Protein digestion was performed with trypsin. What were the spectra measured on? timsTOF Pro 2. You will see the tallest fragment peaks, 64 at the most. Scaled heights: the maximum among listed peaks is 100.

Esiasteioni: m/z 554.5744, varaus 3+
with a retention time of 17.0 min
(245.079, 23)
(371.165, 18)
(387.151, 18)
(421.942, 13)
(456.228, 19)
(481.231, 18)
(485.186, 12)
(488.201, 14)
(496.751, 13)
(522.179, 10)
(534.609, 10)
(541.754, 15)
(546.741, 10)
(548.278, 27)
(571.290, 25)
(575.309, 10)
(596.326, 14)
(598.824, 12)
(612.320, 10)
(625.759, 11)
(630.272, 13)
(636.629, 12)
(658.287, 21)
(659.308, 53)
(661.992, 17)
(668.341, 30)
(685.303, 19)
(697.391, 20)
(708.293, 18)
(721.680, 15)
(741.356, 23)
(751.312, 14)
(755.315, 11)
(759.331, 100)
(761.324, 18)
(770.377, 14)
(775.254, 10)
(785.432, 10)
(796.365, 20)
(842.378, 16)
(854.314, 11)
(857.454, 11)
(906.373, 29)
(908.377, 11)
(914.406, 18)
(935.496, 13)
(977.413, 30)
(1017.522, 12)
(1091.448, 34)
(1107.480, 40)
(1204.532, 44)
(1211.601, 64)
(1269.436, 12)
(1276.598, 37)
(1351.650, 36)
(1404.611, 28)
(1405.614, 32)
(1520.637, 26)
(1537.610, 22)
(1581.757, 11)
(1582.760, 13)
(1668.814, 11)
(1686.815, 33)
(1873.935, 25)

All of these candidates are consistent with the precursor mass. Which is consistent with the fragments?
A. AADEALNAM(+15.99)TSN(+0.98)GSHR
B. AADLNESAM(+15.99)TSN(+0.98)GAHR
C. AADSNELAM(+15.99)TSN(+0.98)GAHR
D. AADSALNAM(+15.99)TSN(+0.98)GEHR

Option: A; peptide: AADEALNAM(+15.99)TSN(+0.98)GSHR.

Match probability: 0.98
Assigned peaks: 371.165 (y7-H2O²⁺), 387.151 (b4), 456.228 (y4), 658.287 (y6), 685.303 (b7), 751.312 (y14-H2O²⁺), 759.331 (y7), 906.373 (y8), 977.413 (y9), 1091.448 (b11), 1204.532 (y11), 1404.611 (y13), 1405.614 (y13+i)